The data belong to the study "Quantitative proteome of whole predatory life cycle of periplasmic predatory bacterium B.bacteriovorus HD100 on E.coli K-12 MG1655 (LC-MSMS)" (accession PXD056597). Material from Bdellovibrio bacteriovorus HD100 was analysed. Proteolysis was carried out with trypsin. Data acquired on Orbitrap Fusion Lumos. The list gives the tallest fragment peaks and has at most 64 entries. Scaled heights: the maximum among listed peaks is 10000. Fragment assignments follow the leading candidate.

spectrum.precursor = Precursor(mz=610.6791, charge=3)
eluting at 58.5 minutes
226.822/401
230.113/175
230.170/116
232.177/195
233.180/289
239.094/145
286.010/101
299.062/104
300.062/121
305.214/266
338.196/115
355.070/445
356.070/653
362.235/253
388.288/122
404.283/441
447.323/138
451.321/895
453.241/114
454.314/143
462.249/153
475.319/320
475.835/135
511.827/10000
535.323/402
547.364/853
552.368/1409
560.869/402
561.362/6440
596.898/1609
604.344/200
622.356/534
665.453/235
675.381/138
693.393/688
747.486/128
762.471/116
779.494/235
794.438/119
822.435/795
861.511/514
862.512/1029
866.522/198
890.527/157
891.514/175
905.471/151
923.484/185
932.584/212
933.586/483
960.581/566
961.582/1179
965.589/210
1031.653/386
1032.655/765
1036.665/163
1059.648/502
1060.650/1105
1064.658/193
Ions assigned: 451.32 y1+ +K[+304.2071] | 552.37 y2+ +T | 665.45 y3+ +L | 779.49 y4+ +N | 404.28 b1+ +[+304.2071]-V | 535.32 b2+ +M | 622.36 b3+ +S | 693.39 b4+ +A | 822.44 b5+ +E | 923.48 b6+ +T | 762.47 y4-NH3+ | 890.53 y5-NH3+ | 604.34 b3-H2O+ | 675.38 b4-H2O+ | 905.47 b6-H2O+ | 794.44 a5+ | 305.21 whole tag
Candidate: [+304.2071]-VMSAETQNLTK[+304.2071], 99%
PTMs: a TMTpro tag on the N-terminus and a TMTpro tag on K11; Formula: C66[13C]14H138N16[15N]4O25S; Calculated monoisotopic mass: 1829.0214 Da; Intensity explained: 18%; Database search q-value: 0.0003; Protein match: DNA recombination protein rmuC (Bd0545, Q6MQC9); Residues: 151-161; Protein's organism: Bdellovibrio bacteriovorus; Neutral mass: 1829.015 Da